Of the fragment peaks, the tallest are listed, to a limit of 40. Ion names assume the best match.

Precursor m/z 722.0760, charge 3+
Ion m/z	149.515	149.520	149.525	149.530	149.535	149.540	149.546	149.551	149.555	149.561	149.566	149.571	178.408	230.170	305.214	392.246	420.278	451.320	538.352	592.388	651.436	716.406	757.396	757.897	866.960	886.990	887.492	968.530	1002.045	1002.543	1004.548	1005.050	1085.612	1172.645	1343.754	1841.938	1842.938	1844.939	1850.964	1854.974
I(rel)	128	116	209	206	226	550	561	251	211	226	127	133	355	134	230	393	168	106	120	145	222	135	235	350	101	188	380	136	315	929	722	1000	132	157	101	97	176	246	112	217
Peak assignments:
305.214 → whole tag
392.246 → b1
451.320 → y1
538.352 → y2
651.436 → y3
716.406 → precursor-NH3+++
886.990 → y14++
887.492 → y14++ iso1
1085.612 → y7
1172.645 → y8
Peptide: [+304.2071]-SPFSVAVSPSLDLSK[+304.2071] with a sodium ion in place of a proton (+21.982 Da); the site is not settled (weak)
Precursor neutral mass: 2163.206 Da

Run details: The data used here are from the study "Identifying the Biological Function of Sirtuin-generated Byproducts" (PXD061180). The sample was taken from Homo sapiens. The sample: strain: HCT116; material: cell lysate; extract: soluble fraction after 48-58 °C heat gradient; multiplexed treatments: water control, O-acetyl-ADP-ribose, ADP-ribose, nicotinamide, NAD, AMP (1 mM each). The protein sample was treated with trypsin for digestion. Measured on Orbitrap Fusion Lumos (HCD).